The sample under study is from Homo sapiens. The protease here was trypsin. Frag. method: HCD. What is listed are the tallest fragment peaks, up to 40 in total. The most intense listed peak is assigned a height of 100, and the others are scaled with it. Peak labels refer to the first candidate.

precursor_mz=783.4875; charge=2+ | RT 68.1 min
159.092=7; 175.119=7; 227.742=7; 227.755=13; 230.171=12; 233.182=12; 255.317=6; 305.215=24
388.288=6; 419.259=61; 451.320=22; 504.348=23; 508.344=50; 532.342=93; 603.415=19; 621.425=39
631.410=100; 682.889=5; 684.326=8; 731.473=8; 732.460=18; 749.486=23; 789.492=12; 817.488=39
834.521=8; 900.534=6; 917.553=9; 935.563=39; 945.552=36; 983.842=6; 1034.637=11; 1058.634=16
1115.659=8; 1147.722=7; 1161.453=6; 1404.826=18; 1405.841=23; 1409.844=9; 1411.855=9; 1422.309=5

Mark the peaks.
451.320  y1 +K[TMTpro]
508.344  y2 +G
621.425  y3 +L
749.486  y4 +Q
935.563  y5 +W
1034.637  y6 +V
1147.722  y7 +L
419.259  b1 +[TMTpro]-N
532.342  b2 +L
631.410  b3 +V
817.488  b4 +W
945.552  b5 +Q
1058.634  b6 +L
1115.659  b7 +G
731.473  y4-18
732.460  y4-17
504.348  a2
603.415  a3
789.492  a4
917.553  a5
159.092  imm. W
305.215  tag ion

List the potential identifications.
  [TMTpro]-NLVWQLGK[TMTpro], 99%